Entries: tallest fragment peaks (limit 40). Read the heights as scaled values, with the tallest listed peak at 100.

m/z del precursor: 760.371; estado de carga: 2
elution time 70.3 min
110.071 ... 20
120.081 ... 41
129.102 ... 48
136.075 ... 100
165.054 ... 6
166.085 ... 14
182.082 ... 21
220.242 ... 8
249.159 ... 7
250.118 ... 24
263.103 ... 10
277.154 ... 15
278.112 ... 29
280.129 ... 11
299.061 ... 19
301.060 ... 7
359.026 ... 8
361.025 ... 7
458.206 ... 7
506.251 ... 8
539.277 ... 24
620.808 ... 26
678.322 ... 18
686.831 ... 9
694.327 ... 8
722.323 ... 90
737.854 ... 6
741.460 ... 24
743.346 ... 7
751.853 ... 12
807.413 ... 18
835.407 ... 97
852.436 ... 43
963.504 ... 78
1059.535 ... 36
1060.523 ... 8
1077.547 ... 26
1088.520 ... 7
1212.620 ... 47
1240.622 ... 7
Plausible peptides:
* RWYSEIKNYNF - firm, 99%
Modifications: none
Elemental formula: C72H98N18O19
Theoretical neutral mass: 1518.7256 Da
Backbone bonds with an ion: 7 of 10
Protein match: Golgi-associated plant pathogenesis-related protein 1 (GLIPR2, Q9H4G4)
Protein's organism: Homo sapiens
Fragment matches: 136.075 [immonium Y] | 835.407 [b6] | 722.323 [b5] | 963.504 [b7] | 120.081 [immonium F] | 1059.535 [b8-H2O] | 278.112 [internal NY] | 620.808 [b9(2+)] | 1077.547 [b8] | 539.277 [b8(2+)] | 250.118 [internal NY-CO] | 807.413 [a6] | 166.085 [y1] | 751.853 [parent-NH3(2+)] | 280.129 [y2] | 263.103 [y2-NH3] | 694.327 [a5] | 506.251 [b3] | 1060.523 [b8-NH3]

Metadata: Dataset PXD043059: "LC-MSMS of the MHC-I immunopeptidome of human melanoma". In terms of species, the sample is from Homo sapiens. Conditions of this sample: extract: MHC class I immunoprecipitated peptides. No protease was used to prepare these peptides. Data acquired on orbitrap.